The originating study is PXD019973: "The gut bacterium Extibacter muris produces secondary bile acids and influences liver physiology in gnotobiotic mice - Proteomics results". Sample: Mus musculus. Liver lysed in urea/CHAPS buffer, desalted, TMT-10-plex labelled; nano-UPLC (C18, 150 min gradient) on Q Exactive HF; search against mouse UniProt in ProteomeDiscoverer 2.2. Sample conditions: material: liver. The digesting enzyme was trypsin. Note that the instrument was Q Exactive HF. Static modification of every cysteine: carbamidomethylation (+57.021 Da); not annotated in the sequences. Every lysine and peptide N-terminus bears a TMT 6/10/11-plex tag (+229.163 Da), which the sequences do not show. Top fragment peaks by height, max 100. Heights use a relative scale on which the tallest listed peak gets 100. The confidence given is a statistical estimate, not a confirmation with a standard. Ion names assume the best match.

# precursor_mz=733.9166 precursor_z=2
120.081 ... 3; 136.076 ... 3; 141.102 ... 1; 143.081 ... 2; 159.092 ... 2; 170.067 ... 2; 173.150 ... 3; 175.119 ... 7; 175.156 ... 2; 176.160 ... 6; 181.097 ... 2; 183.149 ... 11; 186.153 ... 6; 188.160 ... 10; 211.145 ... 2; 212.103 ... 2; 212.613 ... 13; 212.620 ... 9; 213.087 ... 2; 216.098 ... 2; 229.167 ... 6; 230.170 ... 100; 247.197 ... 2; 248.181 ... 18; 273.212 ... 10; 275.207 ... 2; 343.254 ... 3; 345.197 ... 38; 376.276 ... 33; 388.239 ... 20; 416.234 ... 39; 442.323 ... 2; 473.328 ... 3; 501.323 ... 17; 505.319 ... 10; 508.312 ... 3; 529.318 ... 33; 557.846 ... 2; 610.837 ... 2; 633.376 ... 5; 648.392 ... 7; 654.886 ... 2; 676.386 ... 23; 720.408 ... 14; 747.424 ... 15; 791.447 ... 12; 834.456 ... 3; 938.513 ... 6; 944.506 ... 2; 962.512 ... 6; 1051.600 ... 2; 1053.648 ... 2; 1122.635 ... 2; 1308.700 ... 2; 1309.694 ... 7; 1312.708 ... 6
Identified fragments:
ion	m/z
Imm-F	120.081
internal-SQ	216.098
intact tag	230.170
b(1)	345.197
y(1)	376.276
a(2)	388.239
b(2)	416.234
a(3)	501.323
y(2)	505.319
b(3)	529.318
y(3)	633.376
a(4)	648.392
b(4)	676.386
y(4)	720.408
b(5)	747.424
y(5)	791.447
b(6)	834.456
y(6)	938.513
b(7)-H2O	944.506
b(7)	962.512
y(7)	1051.600
y(8)	1122.635
Top hit: DALFASQEK [confident, 99%]
Chemical formula: C60[13C]8H109N13[15N]2O20 | Calculated monoisotopic mass: 1465.8182 Da | Error: +0.3 ppm | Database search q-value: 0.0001 | Organism: Mus musculus | Order not shown by the fragments: none